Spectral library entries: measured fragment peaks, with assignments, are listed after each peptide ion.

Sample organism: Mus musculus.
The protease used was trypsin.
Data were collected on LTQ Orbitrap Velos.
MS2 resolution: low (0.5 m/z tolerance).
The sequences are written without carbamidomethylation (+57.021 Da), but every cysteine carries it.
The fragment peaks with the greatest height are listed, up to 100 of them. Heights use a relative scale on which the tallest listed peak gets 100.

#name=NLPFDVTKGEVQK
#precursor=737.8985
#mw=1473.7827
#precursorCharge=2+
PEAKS
- (325.4,1)
- (359.5,2)
- (360.2,5)
- (374.4,2) y3
- (377.2,2)
- (395.1,1)
- (459.2,2)
- (472.3,2) b4
- (473.3,2)
- (490.3,2)
- (502.5,2)
- (551.5,2)
- (560.3,6) y5
- (561.4,5)
- (615.5,4)
- (617.5,3)
- (624.5,100) y11(2+)
- (625.3,12)
- (651.4,7)
- (679.1,9)
- (679.9,7)
- (681.1,7)
- (686.0,6)
- (698.5,7)
- (709.6,6)
- (778.3,3)
- (789.5,8) y7
- (790.6,3) y7 iso1
- (830.2,2)
- (831.2,2)
- (868.5,2)
- (875.0,3)
- (888.5,4) y8
- (889.7,3) y8 iso1
- (911.6,5)
- (913.5,3)
- (965.4,5)
- (976.7,8)
- (978.6,3)
- (993.3,3)
- (1003.5,7) y9
- (1004.5,4) y9 iso1
- (1078.5,2)
- (1079.5,2)
- (1090.7,1)
- (1101.5,5) b10
- (1102.7,3) b10 iso1
- (1150.5,2)
- (1151.6,2)
- (1200.5,2) b11
- (1201.4,1) b11 iso1
- (1229.7,1)
- (1247.5,12) y11
- (1248.5,10) y11 iso1
- (1249.6,3)
- (1328.6,1)
P(correct): 0.99